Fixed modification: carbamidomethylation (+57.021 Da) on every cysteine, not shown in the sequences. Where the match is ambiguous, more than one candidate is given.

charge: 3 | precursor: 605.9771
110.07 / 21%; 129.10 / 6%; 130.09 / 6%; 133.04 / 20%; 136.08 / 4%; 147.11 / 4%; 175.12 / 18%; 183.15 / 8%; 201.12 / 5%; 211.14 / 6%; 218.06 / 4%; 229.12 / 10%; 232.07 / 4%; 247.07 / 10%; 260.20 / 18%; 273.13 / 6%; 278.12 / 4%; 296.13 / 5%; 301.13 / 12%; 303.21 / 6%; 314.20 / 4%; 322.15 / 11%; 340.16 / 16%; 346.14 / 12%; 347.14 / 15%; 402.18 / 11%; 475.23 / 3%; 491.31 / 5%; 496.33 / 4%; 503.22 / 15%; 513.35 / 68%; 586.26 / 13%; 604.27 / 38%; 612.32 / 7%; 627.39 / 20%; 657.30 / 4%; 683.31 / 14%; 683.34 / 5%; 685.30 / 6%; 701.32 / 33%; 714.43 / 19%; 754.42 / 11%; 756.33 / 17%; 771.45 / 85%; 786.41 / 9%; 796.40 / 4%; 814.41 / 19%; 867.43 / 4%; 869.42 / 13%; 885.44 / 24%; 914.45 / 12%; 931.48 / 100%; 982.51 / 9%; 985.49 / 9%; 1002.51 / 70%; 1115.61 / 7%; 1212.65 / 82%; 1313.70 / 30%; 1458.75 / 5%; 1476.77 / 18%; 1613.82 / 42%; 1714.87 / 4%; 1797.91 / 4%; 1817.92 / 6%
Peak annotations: H immonium = 110.07, C(cam) immonium = 133.04, Y immonium = 136.08, y1 = 175.12, PL-CO internal = 183.15, PL internal = 211.14, CG internal = 218.06, AC internal = 232.07, HY-CO internal = 273.13, HY internal = 301.13, y2 = 303.21, y5(2+) = 314.20, b3-H2O = 322.15, b3 = 340.16, THY internal = 402.18, a4 = 475.23, y4-NH3 = 496.33, b4 = 503.22, y4 = 513.35, b5-H2O = 586.26, b5 = 604.27, y5 = 627.39, b6-H2O = 683.31, b6 = 701.32, y6 = 714.43, y7-NH3 = 754.42, y7 = 771.45, a7 = 786.41, b7-H2O = 796.40, b7 = 814.41, b8-H2O = 867.43, b8 = 885.44, y8-NH3 = 914.45, y8 = 931.48, y9-NH3 = 985.49, y9 = 1002.51, y10 = 1115.61, y11 = 1212.65, y12 = 1313.70, y13-H2O = 1458.75, y13 = 1476.77, y14 = 1613.82, y15 = 1714.87
Hits:
* TTHYTPLACGSNPLKR | 0.99
Mods: only the fixed ones
Mass error: -0.2 ppm
Bond coverage: 14 of 15
Precursor neutral mass: 1814.909 Da
Order not shown by the fragments: P13-L14

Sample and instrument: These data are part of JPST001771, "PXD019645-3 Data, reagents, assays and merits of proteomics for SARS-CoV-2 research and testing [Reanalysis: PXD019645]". Recorded for this sample: material: cells. Peptides were produced with trypsin as the protease. Acquired on Orbitrap Fusion Lumos.